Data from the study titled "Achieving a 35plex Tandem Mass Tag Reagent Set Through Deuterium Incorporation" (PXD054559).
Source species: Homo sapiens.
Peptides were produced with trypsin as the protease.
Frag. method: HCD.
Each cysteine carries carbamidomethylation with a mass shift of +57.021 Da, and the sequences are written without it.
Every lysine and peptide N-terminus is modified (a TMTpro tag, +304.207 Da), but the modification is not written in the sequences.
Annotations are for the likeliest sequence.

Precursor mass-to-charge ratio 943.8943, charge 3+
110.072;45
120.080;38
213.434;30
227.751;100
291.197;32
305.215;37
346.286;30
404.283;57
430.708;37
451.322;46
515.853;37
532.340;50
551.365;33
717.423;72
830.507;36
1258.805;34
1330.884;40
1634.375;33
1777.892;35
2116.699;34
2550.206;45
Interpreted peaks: 451.322 [y1]; 515.853 [y3^2]; 551.365 [y4^2]; 404.283 [b1]; 532.340 [b2]; 717.423 [b5]; 830.507 [b6]; 120.080 [imm F]; 305.215 [cleaved tag]
Shortlist:
1. VQGGALEDSQLVAGVAFKK, probable
Modified residues: only the fixed ones; Molecular formula: C109[13C]21H216N26[15N]6O36; Bonds covered: 7 of 18; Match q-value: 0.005; Protein: T-complex protein 1 subunit eta (CCT7, Q99832); Location: 200-218; Species: Homo sapiens